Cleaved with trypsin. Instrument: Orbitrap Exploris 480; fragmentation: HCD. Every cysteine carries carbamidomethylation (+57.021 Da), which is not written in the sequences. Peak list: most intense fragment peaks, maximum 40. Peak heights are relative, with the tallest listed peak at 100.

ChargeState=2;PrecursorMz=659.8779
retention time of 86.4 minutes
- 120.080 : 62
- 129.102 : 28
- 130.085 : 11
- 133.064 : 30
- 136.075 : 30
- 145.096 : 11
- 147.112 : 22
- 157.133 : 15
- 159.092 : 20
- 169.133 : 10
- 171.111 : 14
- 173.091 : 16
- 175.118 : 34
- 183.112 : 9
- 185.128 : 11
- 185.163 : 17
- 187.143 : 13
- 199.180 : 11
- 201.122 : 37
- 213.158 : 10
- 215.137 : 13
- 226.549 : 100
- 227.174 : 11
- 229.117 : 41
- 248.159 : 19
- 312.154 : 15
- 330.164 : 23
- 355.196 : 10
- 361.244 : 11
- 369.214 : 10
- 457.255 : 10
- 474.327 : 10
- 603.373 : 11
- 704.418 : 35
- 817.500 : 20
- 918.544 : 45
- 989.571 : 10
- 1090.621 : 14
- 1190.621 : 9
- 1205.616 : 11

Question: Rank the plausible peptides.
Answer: LDTATLTELLTK
Confidence: very strong
Alternative assignments: -

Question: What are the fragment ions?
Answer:
129.10 y1-H2O
130.09 y1-NH3
147.11 y1
201.12 a2
229.12 b2
248.16 y2
312.15 b3-H2O
330.16 b3
361.24 y3
474.33 y4
603.37 y5
704.42 y6
817.50 y7
918.54 y8
989.57 y9
1090.62 y10

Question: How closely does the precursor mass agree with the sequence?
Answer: Calculated m/z 659.8769 implies an error of +1.6 ppm.

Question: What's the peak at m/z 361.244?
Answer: That peak, m/z 361.244, is y3: the last 3 residues (LTK), charge 1+.

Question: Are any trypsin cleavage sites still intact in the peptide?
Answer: Count: 0.